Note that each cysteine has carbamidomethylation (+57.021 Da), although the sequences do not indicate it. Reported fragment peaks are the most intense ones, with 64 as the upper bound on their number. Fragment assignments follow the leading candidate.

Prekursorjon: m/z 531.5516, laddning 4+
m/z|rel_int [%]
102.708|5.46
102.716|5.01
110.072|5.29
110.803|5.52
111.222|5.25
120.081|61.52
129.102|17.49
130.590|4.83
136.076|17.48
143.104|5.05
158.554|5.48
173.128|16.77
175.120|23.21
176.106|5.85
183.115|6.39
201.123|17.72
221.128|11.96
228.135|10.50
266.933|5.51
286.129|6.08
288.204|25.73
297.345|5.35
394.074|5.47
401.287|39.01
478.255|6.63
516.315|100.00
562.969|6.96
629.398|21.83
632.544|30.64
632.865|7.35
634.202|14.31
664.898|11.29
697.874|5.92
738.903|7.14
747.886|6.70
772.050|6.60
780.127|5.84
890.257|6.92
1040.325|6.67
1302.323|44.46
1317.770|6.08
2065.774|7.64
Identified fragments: 120.08 imm. F, 136.08 imm. Y, 173.13 int(VT-CO), 175.12 y1, 183.12 int(VT-H2O), 201.12 int(VT), 228.14 b3, 288.20 y2, 401.29 y3, 516.32 y4, 629.40 y5, 738.90 b14-H2O++
Peptide candidates: {"AGVYDKNKLFGVTTLDIIR": 0.90}
Chemical formula: C97H159N25O28
Precursor mass error: -0.6 ppm
Bonds covered: 6 of 18
Protein: Malate dehydrogenase (mdh, P61891)
Residues: 135-153
Neutral mass: 2122.177 Da
Order taken from the database: A1-V3, Y4-T14

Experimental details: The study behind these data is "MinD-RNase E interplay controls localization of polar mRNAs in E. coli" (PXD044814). Organism: Escherichia coli. Peptides were produced with trypsin as the protease. The instrument used was Q Exactive Plus. Where isotope peaks gave a fragment's charge, it was converted to its singly charged m/z.